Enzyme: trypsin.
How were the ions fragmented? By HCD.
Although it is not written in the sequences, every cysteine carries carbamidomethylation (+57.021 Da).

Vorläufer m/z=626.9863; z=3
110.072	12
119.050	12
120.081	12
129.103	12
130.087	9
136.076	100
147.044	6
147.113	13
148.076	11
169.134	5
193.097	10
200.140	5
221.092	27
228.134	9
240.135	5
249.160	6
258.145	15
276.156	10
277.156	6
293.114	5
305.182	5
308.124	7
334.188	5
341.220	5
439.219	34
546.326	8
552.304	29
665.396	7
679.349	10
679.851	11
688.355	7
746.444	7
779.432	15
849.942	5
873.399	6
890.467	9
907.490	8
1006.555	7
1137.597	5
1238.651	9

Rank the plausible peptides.
YGSPVHTMVQNIIYEK - secure

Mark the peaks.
[(136.076, "Imm-Y"), (439.219, "y3"), (552.304, "y4"), (221.092, "b2"), (258.145, "y2-H2O"), (779.432, "y6"), (147.113, "y1"), (110.072, "Imm-H"), (129.103, "y1-H2O"), (679.851, "y11-H2O^2 M+1"), (193.097, "a2"), (679.349, "y11-H2O^2"), (276.156, "y2"), (890.467, "y7-NH3"), (1238.651, "y10"), (130.087, "y1-NH3"), (228.134, "internal-VQ"), (907.490, "y7"), (665.396, "y5"), (308.124, "b3"), (1006.555, "y8"), (688.355, "y11^2"), (277.156, "internal-IY"), (249.160, "internal-IY-CO"), (873.399, "b8"), (1137.597, "y9"), (293.114, "internal-YE"), (334.188, "internal-PVH"), (341.220, "internal-NII"), (200.140, "internal-VQ-CO")]

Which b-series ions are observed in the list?
b2, b3 and b8.

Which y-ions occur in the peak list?
y1, y2, y3, y4, y5, y6, y7, y8, y9, y10 and y11.

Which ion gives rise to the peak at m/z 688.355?
m/z 688.355, ion y11^2, the last 11 residues (HTMVQNIIYEK), charge 2+.

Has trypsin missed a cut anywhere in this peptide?
Count: 0.